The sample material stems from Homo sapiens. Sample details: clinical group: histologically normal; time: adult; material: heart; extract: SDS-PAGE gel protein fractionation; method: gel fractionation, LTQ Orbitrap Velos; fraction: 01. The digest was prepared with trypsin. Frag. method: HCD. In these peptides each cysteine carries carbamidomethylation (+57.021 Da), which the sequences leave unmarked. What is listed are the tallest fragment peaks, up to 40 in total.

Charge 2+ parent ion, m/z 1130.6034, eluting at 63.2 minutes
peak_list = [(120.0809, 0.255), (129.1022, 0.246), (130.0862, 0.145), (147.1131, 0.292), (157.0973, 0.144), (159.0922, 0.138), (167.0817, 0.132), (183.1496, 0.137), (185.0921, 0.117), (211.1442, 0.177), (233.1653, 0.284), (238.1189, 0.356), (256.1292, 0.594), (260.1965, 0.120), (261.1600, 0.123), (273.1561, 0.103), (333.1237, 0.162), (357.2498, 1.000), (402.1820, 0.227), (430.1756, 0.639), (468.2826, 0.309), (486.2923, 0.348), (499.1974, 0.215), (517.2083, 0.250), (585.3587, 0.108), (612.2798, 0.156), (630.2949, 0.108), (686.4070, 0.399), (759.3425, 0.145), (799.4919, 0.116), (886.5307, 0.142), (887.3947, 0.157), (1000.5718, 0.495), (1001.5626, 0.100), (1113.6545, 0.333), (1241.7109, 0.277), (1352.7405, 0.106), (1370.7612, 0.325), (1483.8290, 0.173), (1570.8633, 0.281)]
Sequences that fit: {"[+43.0058]-IFPSAMSIEQINSLTVEPLK": 0.99}
Backbone bonds with an ion: 15 of 19
Organism: Homo sapiens
Observed mass: 2259.192 Da
Order not shown by the fragments: F2-M6
Peak assignments:
mz,ion
357.2498,y3
256.1292,int. PSA
1000.5718,y9
686.4070,y6
238.1189,int. PSA-18
486.2923,y4
1113.6545,y10
1370.7612,y12
468.2826,y4-18
147.1131,y1
1570.8633,y14
1241.7109,y11
120.0809,immonium F
129.1022,a1
211.1442,int. PL
1483.8290,y13
759.3425,b7-18
130.0862,y1-17
157.0973,b1
886.5307,y8
183.1496,int. PL-28
167.0817,int. PS-18
260.1965,y2
185.0921,int. PS
799.4919,y7
585.3587,y5
1352.7405,y12-18